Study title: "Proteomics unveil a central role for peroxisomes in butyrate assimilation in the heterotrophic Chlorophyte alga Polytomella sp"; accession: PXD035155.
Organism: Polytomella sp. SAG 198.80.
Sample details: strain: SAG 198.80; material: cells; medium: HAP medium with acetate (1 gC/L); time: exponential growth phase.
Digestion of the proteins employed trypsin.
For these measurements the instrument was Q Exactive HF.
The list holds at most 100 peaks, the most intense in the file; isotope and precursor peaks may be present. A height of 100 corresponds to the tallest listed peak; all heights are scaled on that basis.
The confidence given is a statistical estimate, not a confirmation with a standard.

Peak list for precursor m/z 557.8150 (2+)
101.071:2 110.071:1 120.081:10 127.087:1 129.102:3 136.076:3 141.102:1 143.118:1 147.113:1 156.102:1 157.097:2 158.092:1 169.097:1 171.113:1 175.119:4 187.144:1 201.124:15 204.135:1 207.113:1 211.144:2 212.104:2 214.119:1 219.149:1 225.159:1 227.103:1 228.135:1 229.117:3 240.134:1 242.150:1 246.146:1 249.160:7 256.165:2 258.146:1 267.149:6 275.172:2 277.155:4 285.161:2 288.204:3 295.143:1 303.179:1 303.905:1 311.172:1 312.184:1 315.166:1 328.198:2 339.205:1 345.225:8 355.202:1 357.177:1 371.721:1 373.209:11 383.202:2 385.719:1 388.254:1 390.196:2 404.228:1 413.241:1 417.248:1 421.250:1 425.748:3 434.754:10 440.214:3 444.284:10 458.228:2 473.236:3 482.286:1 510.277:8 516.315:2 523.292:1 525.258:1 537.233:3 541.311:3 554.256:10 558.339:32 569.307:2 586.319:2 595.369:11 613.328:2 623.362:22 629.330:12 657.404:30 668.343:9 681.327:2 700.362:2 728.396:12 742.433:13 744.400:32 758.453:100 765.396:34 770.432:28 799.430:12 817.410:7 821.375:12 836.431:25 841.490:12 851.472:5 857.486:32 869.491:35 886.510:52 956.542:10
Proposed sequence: DLQTVNVGLR [99%]
Molecular formula: C47H83N15O16; Calculated monoisotopic mass: 1113.6142 Da; Mass error: +1.1 ppm; Share of listed intensity explained: 37%; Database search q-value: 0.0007; Measured neutral mass: 1113.615 Da
Peak labels:
175.119	y1 +R
288.204	y2 +L
345.225	y3 +G
657.404	y6 +VNV
758.453	y7 +T
886.510	y8 +Q
229.117	b2 +DL
357.177	b3 +Q
458.228	b4 +T
158.092	y1-NH3
328.198	y3-NH3
541.311	y5-NH3
869.491	y8-NH3
434.754	y8-H2O++
440.214	b4-H2O
201.124	a2
315.166	int(TVN)
101.071	Imm-Q